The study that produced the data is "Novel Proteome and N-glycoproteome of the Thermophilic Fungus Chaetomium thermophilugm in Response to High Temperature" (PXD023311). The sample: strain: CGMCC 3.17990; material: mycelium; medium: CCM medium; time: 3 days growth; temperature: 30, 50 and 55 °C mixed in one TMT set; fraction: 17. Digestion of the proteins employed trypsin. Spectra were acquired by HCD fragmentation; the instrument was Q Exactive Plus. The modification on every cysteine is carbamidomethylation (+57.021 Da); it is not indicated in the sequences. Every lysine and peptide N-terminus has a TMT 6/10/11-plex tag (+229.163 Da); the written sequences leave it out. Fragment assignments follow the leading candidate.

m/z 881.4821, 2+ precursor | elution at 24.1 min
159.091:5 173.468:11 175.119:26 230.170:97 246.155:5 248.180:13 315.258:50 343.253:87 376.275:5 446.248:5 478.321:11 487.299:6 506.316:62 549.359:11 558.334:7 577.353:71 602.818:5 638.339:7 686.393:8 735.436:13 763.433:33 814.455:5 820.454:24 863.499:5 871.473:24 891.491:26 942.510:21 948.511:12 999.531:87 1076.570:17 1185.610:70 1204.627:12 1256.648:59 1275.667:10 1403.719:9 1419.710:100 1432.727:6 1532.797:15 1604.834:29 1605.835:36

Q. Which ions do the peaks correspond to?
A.
* 159.091 = immonium W
* 175.119 = y1
* 230.170 = cleaved tag
* 246.155 = y2
* 315.258 = a1
* 343.253 = b1
* 478.321 = a2
* 487.299 = y4
* 506.316 = b2
* 549.359 = a3
* 558.334 = y5
* 577.353 = b3
* 686.393 = y6
* 735.436 = a4
* 763.433 = b4
* 814.455 = y7
* 820.454 = b5
* 863.499 = a6
* 871.473 = y8
* 891.491 = b6
* 942.510 = y9
* 948.511 = b7
* 999.531 = y10
* 1076.570 = b8
* 1185.610 = y11
* 1204.627 = b9
* 1256.648 = y12
* 1275.667 = b10
* 1403.719 = b11
* 1419.710 = y13

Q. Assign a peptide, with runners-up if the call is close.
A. IYAWGAGQQAQLAR
Chance of being right: 99%
Could also be: none found

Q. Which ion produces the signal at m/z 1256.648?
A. That peak, m/z 1256.648, is y12: the last 12 residues (AWGAGQQAQLAR), charge 1+.

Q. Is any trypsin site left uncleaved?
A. No missed cleavages.

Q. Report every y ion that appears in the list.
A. y1, y2, y4, y5, y6, y7, y8, y9, y10, y11, y12 and y13.